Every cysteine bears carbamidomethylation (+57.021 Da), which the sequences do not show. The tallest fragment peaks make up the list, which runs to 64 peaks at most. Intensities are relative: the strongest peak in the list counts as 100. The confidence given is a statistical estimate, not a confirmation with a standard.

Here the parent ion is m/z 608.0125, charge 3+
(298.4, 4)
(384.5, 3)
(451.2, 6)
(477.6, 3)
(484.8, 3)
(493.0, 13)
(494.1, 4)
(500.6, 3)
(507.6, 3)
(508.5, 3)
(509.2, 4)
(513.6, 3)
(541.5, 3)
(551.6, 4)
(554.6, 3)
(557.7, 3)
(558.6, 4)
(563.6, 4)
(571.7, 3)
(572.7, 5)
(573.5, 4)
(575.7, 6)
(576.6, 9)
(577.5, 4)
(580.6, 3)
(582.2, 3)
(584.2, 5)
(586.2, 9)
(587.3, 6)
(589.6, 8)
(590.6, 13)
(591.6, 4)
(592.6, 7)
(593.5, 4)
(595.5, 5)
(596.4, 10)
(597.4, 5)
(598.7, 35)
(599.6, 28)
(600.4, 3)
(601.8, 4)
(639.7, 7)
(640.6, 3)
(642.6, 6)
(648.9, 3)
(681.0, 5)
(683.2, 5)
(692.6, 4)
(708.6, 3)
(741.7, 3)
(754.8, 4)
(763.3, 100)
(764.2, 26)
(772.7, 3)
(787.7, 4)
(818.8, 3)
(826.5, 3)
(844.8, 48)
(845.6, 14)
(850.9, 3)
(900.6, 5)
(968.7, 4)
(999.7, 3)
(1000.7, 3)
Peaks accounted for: y13^2+ (763.3), y14^2+ (844.8), b5 (595.5), b10^2+ (590.6)
Proposed peptides:
- K(+6.02)YPSIIVNCVEEK(+6.02)PK(+6.02) | very high, 99%
PTMs: a heavy SILAC label on K1, a heavy SILAC label on K13 and a heavy SILAC label on K15
Molecular formula: C63[13C]18H134N20O24S
Monoisotopic mass: 1821.0204 Da
Precursor mass error: -2.6 ppm
Explained intensity: 32%

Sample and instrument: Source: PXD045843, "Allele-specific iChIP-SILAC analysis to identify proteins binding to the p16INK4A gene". The sample was obtained from Homo sapiens. Insertional ChIP (iChIP) was used to identify proteins binding to the p16INK4A gene in the human colon cancer cell line HCT116. A LexA-binding element was knocked into the p16INK4A promoter, a 3xFLAG-tagged LexA DNA-binding domain was expressed, and heavy and light SILAC-labelled cells were mixed, immunoprecipitated with anti-FLAG and analysed by LC-MS/MS. Sample details: strain: HCT116; material: cells; treatment: anti-FLAG immunoprecipitation (iChIP of p16INK4A locus). Digestion enzyme: trypsin. MS instrument: LTQ Orbitrap Velos | fragmentation: CID. Fragment masses are of low resolution, good to about 0.5 m/z.